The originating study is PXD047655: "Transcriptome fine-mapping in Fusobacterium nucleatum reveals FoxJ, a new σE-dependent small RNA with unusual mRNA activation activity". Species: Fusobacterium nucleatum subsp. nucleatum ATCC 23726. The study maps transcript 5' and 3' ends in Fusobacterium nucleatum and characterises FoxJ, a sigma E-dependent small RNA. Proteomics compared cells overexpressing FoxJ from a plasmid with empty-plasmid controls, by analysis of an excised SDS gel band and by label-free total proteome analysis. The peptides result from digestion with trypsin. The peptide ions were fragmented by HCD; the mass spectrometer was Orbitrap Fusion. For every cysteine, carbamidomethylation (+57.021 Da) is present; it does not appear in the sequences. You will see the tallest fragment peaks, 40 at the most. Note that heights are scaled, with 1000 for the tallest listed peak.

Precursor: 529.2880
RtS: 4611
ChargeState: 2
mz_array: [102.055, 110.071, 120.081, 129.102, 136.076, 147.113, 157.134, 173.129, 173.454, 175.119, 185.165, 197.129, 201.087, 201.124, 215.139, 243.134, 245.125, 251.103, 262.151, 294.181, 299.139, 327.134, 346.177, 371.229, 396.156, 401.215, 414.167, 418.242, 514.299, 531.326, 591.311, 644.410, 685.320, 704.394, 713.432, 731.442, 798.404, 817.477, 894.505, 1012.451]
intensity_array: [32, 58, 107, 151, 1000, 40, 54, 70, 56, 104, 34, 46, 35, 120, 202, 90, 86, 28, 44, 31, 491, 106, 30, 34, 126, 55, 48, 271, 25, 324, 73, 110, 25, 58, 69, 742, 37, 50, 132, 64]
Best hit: YYSILGVSR
Assignment confidence: 99%
Next best: none close
Elemental formula: C49H76N12O14 | Calculated monoisotopic mass: 1056.5604 Da | Intensity explained: 76% | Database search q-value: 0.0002 | Source protein: DnaJ domain protein (HMPREF0397_1242, D5RDF7) | Order not shown by the fragments: G6-V7
Explained peaks:
y1 175.119
y2 262.151
y4 418.242
y5 531.326
y6 644.410
y7 731.442
y8 894.505
b2 327.134
b3 414.167
y2-NH3 245.125
y4-NH3 401.215
y5-NH3 514.299
y7-H2O 713.432
b3-H2O 396.156
a2 299.139
int(SI-CO) 173.129
int(SI) 201.124
int(YS) 251.103
int(SILG) 371.229
Y immonium 136.076